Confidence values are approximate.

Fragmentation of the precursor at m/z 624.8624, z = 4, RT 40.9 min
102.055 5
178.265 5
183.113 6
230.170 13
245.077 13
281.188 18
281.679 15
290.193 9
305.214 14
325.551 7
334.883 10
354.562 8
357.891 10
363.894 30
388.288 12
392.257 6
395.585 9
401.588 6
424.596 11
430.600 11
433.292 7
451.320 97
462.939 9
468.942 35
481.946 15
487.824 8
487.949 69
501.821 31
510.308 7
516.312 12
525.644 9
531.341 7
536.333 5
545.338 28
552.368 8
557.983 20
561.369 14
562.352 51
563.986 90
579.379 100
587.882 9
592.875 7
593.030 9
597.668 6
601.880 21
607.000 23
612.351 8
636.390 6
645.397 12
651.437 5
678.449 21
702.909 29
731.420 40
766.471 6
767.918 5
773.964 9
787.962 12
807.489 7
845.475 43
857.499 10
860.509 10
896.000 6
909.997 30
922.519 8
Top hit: [TMTpro]-AK[TMTpro]GHSLSDGLDEVQK[TMTpro]
Confidence: high
Modified residues: a TMTpro tag on the N-terminus, a TMTpro tag on K2 and a TMTpro tag on K15
Elemental formula: C90[13C]21H185N23[15N]6O34
Precursor error: +1.6 ppm
From protein: Metaxin-2 (Mtx2, O88441)
Protein positions: 94-108
Taxon: Mus musculus
Precursor neutral mass: 2495.420 Da
Stretches of unproven order: A1-G3
Fragment annotation:
| m/z | ion |
|---|---|
| 579.379 | y2 |
| 451.320 | y1 |
| 563.986 | b11+++ |
| 487.949 | b9+++ |
| 562.352 | y2-NH3 |
| 845.475 | b11++ |
| 731.420 | b9++ |
| 468.942 | b8+++ |
| 501.821 | b4++ |
| 909.997 | b12++ |
| 363.894 | b5+++ |
| 702.909 | b8++ |
| 545.338 | b5++ |
| 607.000 | b12+++ |
| 601.880 | b6++ |
| 678.449 | y3 |
| 281.679 | y2-NH3++ |
| 305.214 | cleaved tag |
| 561.369 | y2-H2O |
| 245.077 | int. DE |
| 645.397 | b7++ |
| 787.962 | b10++ |
| 430.600 | b7+++ |
| 334.883 | b4+++ |
| 290.193 | y2++ |
| 525.644 | b10+++ |
| 922.519 | y5 |
| 433.292 | b3++ |
| 592.875 | b6-H2O++ |
| 807.489 | y4 |
| 636.390 | b7-H2O++ |
| 401.588 | b6+++ |
| 102.055 | imm E |
| 536.333 | b5-H2O++ |

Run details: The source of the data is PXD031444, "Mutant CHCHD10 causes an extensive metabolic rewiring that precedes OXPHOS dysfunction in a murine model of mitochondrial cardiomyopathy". The material is from Mus musculus. Experimental condition: material: heart. The proteins underwent trypsin digestion. Mass spectrometer Orbitrap Fusion Lumos, fragmentation HCD.